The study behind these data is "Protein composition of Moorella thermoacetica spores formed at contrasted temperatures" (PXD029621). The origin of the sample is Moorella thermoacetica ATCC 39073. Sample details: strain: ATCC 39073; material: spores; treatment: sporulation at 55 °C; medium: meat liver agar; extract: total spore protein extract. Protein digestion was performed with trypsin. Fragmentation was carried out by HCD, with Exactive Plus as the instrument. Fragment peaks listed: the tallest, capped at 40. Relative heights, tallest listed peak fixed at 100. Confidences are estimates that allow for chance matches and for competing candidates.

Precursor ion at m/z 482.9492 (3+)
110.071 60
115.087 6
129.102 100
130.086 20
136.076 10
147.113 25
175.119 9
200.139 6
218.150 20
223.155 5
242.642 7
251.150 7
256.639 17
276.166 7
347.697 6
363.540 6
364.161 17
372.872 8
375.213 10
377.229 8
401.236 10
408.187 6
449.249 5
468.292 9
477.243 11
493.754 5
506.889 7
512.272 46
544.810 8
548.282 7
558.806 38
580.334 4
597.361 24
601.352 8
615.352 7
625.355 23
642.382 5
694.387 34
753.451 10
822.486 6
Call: RFAHLKPEHIAK (firm)
PTMs: none
Chemical formula: C67H107N21O15
Precursor error: +0.2 ppm
Cleavages seen: 8 of 11
From protein: Oxalate oxidoreductase subunit beta (Moth_1591, Q2RI42)
Position in protein: 280-291
Precursor neutral mass: 1445.826 Da
Stretches of unproven order: R1-A3, P7-E8
Labelled peaks:
110.071 60 imm. H
115.087 6 ?
129.102 100 y1-H2O
130.086 20 y1-NH3
136.076 10 ?
147.113 25 y1
175.119 9 ?
200.139 6 y2-H2O
218.150 20 y2
223.155 5 internal HL-CO
242.642 7 ?
251.150 7 internal HL
256.639 17 b4++
276.166 7 ?
347.697 6 y6++
363.540 6 ?
364.161 17 internal PEH
372.872 8 ?
375.213 10 b3
377.229 8 b6++
401.236 10 ?
408.187 6 ?
449.249 5 ?
468.292 9 y4
477.243 11 internal PEHI
493.754 5 ?
506.889 7 ?
512.272 46 b4
544.810 8 ?
548.282 7 internal PEHIA
558.806 38 b9++
580.334 4 ?
597.361 24 a5
601.352 8 ?
615.352 7 b10++
625.355 23 b5
642.382 5 ?
694.387 34 y6
753.451 10 b6
822.486 6 y7